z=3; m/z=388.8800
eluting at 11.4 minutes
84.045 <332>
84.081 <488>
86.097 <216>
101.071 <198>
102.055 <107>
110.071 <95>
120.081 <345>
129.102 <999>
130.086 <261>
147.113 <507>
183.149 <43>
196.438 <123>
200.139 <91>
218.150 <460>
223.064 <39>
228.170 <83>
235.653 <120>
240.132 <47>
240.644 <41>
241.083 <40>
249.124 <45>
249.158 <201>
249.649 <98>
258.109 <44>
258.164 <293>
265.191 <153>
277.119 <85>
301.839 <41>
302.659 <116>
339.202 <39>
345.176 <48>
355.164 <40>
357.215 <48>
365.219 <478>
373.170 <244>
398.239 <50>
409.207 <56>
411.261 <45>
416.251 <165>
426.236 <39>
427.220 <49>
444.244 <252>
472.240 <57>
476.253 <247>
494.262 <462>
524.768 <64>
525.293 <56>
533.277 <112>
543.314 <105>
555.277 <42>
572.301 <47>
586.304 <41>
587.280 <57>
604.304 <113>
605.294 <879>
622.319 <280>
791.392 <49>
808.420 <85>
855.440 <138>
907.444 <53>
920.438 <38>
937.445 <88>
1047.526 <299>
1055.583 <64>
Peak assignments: y1 = 147.113 | y2 = 218.150 | y3 = 365.219 | y4 = 494.262 | y5 = 622.319 | y7 = 808.420 | y9 2+ = 533.277 | b2 = 228.170 | b3 = 357.215 | b4 = 444.244 | b5 = 543.314 | y1-H2O = 129.102 | y1-NH3 = 130.086 | y2-H2O = 200.139 | y4-H2O = 476.253 | y5-H2O = 604.304 | y5-NH3 = 605.294 | y5-H2O 2+ = 302.659 | y7-NH3 = 791.392 | y8-NH3 = 920.438 | y9-NH3 2+ = 524.768 | b3-H2O = 339.202 | b4-H2O = 426.236 | b4-NH3 = 427.220 | a4 = 416.251 | int. EF-CO = 249.124 | int. QE = 258.109 | int. EF = 277.119 | int. KES = 345.176 | immonium E-H2O = 84.045 | immonium K-NH3 = 84.081 | immonium Q = 101.071 | immonium E = 102.055 | immonium F = 120.081
Best hit: VKESVQEFAK - high, 99%
Monoisotopic mass: 1163.6186 Da
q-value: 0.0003
Protein's organism: Sordaria macrospora
Specificity: one end was not made by the enzyme

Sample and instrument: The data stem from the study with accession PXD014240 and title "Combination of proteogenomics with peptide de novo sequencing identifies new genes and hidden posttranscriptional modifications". Sample source (organism): Sordaria macrospora. Sample details: strain: R19027 (wild type); genotype: wild type; genome: PRJNA391581; material: mycelium; time: 7 days; medium: BMM liquid medium; method: trypsin digestion, pH 8. Protein digestion was performed with trypsin.